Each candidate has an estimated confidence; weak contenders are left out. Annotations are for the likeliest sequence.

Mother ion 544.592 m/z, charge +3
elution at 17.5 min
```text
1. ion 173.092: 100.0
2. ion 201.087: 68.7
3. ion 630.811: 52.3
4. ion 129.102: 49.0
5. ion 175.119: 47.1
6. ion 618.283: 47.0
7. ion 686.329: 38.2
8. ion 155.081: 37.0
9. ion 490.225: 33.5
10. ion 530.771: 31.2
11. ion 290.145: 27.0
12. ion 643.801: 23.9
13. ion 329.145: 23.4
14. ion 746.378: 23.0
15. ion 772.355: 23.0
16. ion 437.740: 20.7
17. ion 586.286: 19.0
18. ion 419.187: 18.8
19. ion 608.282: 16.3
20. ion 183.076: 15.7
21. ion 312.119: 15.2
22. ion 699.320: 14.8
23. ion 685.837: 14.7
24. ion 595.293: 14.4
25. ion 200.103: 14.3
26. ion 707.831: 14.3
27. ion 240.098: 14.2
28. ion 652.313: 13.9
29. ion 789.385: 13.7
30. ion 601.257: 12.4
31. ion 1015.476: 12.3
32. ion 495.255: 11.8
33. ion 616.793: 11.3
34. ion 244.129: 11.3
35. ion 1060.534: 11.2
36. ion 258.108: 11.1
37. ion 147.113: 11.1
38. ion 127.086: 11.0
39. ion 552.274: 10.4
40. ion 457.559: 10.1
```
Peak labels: int(AE-CO) 173.092, y1 175.119, int(AE-H2O) 183.076, int(QA) 200.103, int(AE) 201.087, int(EQ-H2O) 240.098, int(DK) 244.129, int(EQ) 258.108, y2 290.145, int(EQA) 329.145, y3 419.187, y7++ 437.740, y4 490.225, y8++ 495.255, y9++ 530.771, y10-H2O++ 586.286, y10++ 595.293, y5-NH3 601.257, y5 618.283, y11++ 630.811, y12-H2O++ 685.837, y12-NH3++ 686.329, y6 746.378, y9 1060.534
Candidates:
#1 (carb)-AEQAEADKKQAEDR | confident
Elemental formula: C64H106N22O28; Calculated mass: 1630.7547 Da; Matched intensity: 70%; Cleavages seen: 11 of 13; Source protein: Tropomyosin beta chain (TPM2, P07951); Protein's organism: Homo sapiens; Precursor neutral mass: 1630.754 Da; Order taken from the database: A1-Q3

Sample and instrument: Sample organism: Homo sapiens. Sample conditions: clinical group: histologically normal; time: adult; material: urinary bladder; extract: SDS-PAGE gel protein fractionation; method: gel fractionation, LTQ Orbitrap Elite; fraction: 17. The proteins had been digested by trypsin. Fragmentation mode: HCD.